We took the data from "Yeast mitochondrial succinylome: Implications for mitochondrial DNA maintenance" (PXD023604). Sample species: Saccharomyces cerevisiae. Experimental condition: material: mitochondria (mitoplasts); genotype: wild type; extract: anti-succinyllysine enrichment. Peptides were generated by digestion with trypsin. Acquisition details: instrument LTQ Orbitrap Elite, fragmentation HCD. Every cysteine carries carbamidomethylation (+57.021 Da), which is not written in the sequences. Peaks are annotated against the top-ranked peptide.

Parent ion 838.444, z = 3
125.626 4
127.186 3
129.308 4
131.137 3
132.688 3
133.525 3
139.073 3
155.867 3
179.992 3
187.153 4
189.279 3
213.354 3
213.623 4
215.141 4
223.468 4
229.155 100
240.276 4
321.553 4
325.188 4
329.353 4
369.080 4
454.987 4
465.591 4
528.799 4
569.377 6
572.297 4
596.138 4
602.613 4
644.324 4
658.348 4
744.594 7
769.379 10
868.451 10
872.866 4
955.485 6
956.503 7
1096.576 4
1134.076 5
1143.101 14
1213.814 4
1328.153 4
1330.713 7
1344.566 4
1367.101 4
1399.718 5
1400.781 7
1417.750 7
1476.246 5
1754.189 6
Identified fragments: 215.141 is b2, 229.155 is y2, 325.188 is b3-H2O, 569.377 is b5, 868.451 is y8-H2O, 956.503 is b16-NH3²⁺, 1134.076 is b19-H2O²⁺, 1143.101 is b19²⁺, 1330.713 is b10, 1399.718 is b11-H2O, 1417.750 is b11
Best hit: LTQLLK(succ)QNQYSPLATEEQVPL [40%]